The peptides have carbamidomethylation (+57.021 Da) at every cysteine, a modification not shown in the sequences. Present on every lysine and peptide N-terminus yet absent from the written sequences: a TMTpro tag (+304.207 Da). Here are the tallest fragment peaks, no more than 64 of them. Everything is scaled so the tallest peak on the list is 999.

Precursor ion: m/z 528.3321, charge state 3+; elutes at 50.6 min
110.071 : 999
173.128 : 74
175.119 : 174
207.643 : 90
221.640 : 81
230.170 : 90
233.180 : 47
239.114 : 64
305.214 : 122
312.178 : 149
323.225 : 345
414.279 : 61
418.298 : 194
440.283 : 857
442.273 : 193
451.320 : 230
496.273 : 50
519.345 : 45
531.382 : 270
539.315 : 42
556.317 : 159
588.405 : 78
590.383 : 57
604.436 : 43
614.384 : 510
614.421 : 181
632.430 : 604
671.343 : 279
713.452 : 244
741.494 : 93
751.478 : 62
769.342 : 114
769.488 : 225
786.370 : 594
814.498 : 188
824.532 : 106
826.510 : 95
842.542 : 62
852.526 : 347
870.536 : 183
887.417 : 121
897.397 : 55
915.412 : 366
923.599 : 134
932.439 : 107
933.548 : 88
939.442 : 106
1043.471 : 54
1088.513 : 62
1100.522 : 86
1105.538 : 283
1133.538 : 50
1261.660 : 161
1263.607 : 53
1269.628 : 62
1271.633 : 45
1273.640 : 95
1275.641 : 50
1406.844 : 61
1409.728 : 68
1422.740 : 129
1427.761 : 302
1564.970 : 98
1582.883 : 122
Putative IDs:
  LLTHTVYK [99%]
Elemental formula: C62[13C]14H125N13[15N]4O18 | Calculated monoisotopic mass: 1581.9740 Da | Mass error: +0.3 ppm | Explained intensity: 42% | Bond coverage: 7 of 7 | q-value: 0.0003 | Protein match: Multiple C2 and transmembrane domain-containing protein 1 (Mctp1, D4ABL6) | Taxon: Rattus norvegicus | Measured neutral mass: 1581.974 Da
Annotated peaks: y1 +K (451.320) | y2 +Y (614.384) | y3 +V (713.452) | y4 +T (814.498) | b1 +L (418.298) | b2 +L (531.382) | b3 +T (632.430) | b4 +H (769.488) | b5 +T (870.536) | y5-H2O (933.548) | b3-H2O (614.421) | b4-H2O (751.478) | b5-H2O (852.526) | a3 (604.436) | a4 (741.494) | a5 (842.542) | imm. H (110.071) | cleaved tag (305.214)

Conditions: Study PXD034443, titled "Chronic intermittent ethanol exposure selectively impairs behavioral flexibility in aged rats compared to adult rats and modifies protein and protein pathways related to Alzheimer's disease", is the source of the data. Sample origin: Rattus norvegicus. Sample details: material: hippocampus; time: young adult (8 weeks old at start); tmt mix: ethanol gavage and water gavage rats; fraction: 21. The peptides result from digestion with trypsin. Data acquired on Q Exactive HF.